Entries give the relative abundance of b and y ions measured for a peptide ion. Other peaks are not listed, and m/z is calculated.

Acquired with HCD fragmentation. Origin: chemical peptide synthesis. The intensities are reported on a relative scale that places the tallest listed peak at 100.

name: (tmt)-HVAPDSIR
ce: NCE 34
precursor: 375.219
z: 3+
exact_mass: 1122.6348
moz: [175.119,184.118,233.652,269.171,288.203,294.161,367.229,375.235,466.298,490.262,537.335,587.315,658.352]
i: [11,9,8,2,2,16,100,31,18,19,5,26,2]
assignment: ["y1","b1++","b2++","b3++","y2","y5++","b1","y3","b2","y4","b3","y5","y6"]

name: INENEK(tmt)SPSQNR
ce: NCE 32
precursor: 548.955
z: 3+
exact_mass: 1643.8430
moz: [175.119,228.134,417.220,523.301,587.823,601.305,644.844,688.337,709.365,766.387]
i: [9,20,7,32,20,69,62,32,93,100]
assignment: ["y1","b2","y3","y7++","y8++","y5","y9++","y6","y10++","y11++"]

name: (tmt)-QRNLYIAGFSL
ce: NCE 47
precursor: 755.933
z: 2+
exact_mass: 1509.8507
moz: [132.102,219.134,358.229,452.764,509.306,514.330,544.824,573.335,628.373,741.457,904.520,1017.604,1088.641,1145.663]
i: [47,57,30,100,34,15,22,14,18,21,35,7,5,8]
assignment: ["y1","y2","b1","b5++","b6++","b2","b7++","b8++","b3","b4","b5","b6","b7","b8"]

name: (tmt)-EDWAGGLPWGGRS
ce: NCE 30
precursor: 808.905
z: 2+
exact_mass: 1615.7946
moz: [474.240,659.326,660.319,756.383,845.399,958.483,1143.569]
i: [100,20,20,20,20,60,40]
assignment: ["b2","y6","b3","b12++","b6","b7","y11"]

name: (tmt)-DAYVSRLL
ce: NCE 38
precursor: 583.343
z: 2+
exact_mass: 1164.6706
moz: [132.102,245.186,345.197,401.287,416.234,461.253,488.319,517.795,579.298,587.388,678.366,750.451,765.398,821.488]
i: [14,18,53,3,34,98,11,21,100,10,74,15,24,92]
assignment: ["y1","y2","b1","y3","b2","b6++","y4","b7++","b3","y5","b4","y6","b5","y7"]

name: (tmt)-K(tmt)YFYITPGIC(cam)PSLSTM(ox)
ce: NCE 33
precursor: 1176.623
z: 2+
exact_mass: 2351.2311
moz: [166.053,267.101,354.133,467.217,651.302,714.918,750.491,771.460,811.332,851.476,897.560,943.518,1000.060,1043.576,1060.623,1078.491,1173.707,1179.538,1274.755,1428.829,1541.913,1701.944]
i: [28,24,16,6,55,42,16,35,17,54,26,16,6,4,54,17,74,4,100,13,23,8]
assignment: ["y1","y2","y3","y4","y6","b8++","b2","b9++","y7","b10++","b3","b12++","b13++","b14++","b4","y10","b5","y11","b6","b8","b9","b10"]